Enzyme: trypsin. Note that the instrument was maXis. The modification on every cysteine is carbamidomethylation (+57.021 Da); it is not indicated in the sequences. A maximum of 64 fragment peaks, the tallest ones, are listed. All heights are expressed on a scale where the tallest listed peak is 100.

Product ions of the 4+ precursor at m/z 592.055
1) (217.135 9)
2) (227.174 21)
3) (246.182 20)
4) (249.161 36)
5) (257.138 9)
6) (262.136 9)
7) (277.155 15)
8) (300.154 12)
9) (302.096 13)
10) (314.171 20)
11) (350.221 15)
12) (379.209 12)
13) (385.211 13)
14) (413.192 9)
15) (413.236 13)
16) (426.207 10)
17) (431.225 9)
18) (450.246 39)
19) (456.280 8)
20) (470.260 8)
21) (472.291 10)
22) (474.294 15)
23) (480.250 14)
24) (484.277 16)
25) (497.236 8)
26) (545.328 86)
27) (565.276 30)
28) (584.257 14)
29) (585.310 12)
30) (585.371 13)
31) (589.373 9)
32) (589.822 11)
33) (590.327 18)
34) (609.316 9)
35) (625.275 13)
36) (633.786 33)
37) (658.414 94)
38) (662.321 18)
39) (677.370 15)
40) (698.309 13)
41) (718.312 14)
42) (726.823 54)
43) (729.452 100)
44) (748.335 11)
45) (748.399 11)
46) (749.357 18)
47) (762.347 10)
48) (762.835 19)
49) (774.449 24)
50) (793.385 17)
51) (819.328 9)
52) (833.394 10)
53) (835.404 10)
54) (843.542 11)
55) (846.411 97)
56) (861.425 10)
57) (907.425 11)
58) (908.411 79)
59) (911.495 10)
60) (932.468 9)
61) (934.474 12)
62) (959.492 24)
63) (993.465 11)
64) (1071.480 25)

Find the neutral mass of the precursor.
Multiplying (m/z − 1.00728) by 4 gives a neutral mass of 2364.191 Da.

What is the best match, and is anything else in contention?
VLHFHNNMTGDEGALAIAEVVK
Confidence: 99%

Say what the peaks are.
y7 = 729.452 | y6 = 658.414 | y5 = 545.328 | b13^2 = 726.823 | b11^2 = 633.786 | internal-IAE = 314.171 | y2 = 246.182 | b3 = 350.221 | y4 = 474.294 | b13-17^2 = 718.312 | b11-17^2 = 625.275 | internal-AIAE = 385.211 | b12^2 = 698.309 | internal-AEV = 300.154 | b6 = 748.399 | b8 = 993.465 | b14^2 = 762.347 | y4-18 = 456.280 | b8^2 = 497.236

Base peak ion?
The ion y7 gives the peak at m/z 729.452; it corresponds to the last 7 residues (AIAEVVK), charge 1+.

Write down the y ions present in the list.
y2, y4, y5, y6 and y7.

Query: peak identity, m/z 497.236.
Assignment for m/z 497.236: b8^2, i.e. the first 8 residues (VLHFHNNM), charge 2+.